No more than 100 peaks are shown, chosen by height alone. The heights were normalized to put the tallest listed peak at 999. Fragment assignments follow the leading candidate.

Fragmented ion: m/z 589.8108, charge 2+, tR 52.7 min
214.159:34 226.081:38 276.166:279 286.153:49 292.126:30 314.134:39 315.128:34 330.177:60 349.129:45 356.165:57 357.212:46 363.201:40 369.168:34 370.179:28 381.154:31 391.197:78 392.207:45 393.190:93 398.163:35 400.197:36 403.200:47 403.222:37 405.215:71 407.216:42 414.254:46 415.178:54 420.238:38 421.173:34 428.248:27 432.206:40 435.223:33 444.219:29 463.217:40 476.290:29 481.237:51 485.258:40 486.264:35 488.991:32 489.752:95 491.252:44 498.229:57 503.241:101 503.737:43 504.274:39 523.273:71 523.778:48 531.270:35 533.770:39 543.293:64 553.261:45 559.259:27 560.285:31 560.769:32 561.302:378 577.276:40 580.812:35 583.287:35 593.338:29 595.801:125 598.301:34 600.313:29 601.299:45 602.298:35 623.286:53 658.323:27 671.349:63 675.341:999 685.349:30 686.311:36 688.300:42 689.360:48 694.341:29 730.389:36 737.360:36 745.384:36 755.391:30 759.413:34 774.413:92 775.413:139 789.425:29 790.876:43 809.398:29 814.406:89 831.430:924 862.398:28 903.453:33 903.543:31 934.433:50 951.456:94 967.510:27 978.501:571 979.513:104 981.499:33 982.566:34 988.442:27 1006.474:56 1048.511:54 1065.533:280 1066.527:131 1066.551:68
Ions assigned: y2+ 276.166, y3+ 391.197, y5+ 561.302, y6+ 675.341, y7+ 774.413, y8+ 831.430, y9+ 978.501, y9++ 489.752, y10+ 1065.533, b4+ 405.215, b5+ 504.274, b7+ 689.360, b9+ 903.453, y5-H2O+ 543.293, y6-NH3+ 658.323, y8-NH3+ 814.406, y8-H2O++ 407.216, y9-NH3++ 481.237, y10-NH3+ 1048.511, b3-H2O+ 330.177, b6-H2O+ 600.313, b6-NH3+ 601.299, b7-H2O+ 671.349, parent-H2O++ 580.812, b6-NH3+ M+1 602.298, y10+ M+1 1066.527
Possible identities:
  ISFGVNAVDTR [99%]
Elemental formula: C51H83N15O17; Calculated mass: 1177.6091 Da; Explained intensity: 59%; Bond coverage: 9 of 10; Specificity: one end was not made by the enzyme; Order taken from the database: T10-R11

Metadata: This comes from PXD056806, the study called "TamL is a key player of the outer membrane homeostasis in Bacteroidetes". The sample was prepared from Flavobacterium johnsoniae. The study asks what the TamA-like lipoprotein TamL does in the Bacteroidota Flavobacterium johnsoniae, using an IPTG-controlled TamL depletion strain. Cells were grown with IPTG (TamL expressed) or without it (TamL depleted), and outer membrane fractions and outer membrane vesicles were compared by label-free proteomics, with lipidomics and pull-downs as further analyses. Sample details: medium: CYE medium. The protease here was trypsin. Note that the instrument was timsTOF Pro.